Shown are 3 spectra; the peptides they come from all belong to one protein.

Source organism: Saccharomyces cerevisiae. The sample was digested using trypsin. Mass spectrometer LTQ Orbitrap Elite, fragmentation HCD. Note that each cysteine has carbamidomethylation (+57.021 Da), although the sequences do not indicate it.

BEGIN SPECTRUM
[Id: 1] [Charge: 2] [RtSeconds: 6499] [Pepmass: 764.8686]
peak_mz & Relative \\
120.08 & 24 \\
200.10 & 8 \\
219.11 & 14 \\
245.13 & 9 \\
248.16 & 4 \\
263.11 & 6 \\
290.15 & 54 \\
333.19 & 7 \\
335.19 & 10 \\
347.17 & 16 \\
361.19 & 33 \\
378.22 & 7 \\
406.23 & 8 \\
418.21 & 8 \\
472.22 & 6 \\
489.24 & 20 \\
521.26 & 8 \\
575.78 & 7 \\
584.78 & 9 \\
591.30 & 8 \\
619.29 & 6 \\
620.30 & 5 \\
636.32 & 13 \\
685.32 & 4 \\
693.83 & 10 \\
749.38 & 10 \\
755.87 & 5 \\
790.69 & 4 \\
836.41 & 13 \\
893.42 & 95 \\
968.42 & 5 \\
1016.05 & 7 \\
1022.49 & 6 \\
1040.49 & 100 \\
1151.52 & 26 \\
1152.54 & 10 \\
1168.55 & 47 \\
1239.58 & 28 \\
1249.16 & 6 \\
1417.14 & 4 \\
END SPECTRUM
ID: AAFAQFGSDLDASTK
Conf.: almost certain
Assigned peaks:
120.08 immonium F
200.10 internal-AQ
219.11 internal-AF
248.16 y2
290.15 b3
333.19 a4
335.19 y3
347.17 internal-FAQ
361.19 b4
406.23 y4
418.21 internal-AFAQ
472.22 b5-NH3
489.24 b5
521.26 y5
575.78 y11-H2O²⁺
584.78 y11²⁺
619.29 b6-NH3
620.30 y12²⁺
636.32 b6
685.32 y13-NH3²⁺
693.83 y13²⁺
749.38 y7
755.87 p-H2O²⁺
836.41 y8
893.42 y9
1022.49 y10-H2O
1040.49 y10
1151.52 y11-NH3
1168.55 y11
1239.58 y12

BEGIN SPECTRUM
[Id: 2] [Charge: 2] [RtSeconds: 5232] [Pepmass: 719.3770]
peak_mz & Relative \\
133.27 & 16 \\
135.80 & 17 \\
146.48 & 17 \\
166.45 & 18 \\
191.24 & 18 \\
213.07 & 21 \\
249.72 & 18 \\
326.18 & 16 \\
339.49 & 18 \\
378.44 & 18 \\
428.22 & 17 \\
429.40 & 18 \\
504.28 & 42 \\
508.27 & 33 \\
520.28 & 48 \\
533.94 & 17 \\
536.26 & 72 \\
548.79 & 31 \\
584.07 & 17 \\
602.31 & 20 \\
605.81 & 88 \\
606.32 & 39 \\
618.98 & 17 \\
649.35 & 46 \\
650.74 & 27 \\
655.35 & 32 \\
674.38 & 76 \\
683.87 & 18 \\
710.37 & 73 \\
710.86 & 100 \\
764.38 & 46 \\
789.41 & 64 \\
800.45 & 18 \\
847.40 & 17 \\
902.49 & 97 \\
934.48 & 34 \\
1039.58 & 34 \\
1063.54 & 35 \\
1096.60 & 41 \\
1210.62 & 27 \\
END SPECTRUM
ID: AGVNGHLDGIELSR
Conf.: almost certain
Assigned peaks:
504.28 y4
520.28 y9²⁺
536.26 b6
548.79 y10²⁺
605.81 y11²⁺
649.35 b7
655.35 y12²⁺
674.38 y6
683.87 y13²⁺
710.37 p-H2O²⁺
710.86 p-NH3²⁺
764.38 b8
789.41 y7
902.49 y8
934.48 b10
1039.58 y9
1063.54 b11
1210.62 y11

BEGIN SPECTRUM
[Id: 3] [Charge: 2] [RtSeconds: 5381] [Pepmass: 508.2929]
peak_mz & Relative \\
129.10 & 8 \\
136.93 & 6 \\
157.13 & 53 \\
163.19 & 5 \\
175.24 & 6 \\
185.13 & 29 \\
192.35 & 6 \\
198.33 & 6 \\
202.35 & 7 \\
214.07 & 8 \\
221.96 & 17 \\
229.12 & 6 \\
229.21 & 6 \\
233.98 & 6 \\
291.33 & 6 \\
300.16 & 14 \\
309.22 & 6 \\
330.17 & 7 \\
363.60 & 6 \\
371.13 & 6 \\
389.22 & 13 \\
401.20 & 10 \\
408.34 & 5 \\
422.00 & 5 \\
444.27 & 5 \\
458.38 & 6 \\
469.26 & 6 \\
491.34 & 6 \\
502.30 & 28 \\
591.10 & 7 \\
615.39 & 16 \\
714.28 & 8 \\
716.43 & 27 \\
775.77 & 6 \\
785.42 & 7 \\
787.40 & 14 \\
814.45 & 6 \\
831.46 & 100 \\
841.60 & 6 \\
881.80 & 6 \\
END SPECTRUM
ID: ALDTILNQK
Conf.: almost certain
Assigned peaks:
129.10 y1-H2O
157.13 a2
185.13 b2
229.12 internal-LD
300.16 b3
389.22 y3
401.20 b4
502.30 y4
615.39 y5
716.43 y6
831.46 y7

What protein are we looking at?
ATP synthase subunit alpha, mitochondrial (ATP1, P07251).

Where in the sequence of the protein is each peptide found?
ALDTILNQK (216-224), AAFAQFGSDLDASTK (438-452), AGVNGHLDGIELSR (484-497).

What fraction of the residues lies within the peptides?
That is 38 of 545 residues, so 7%.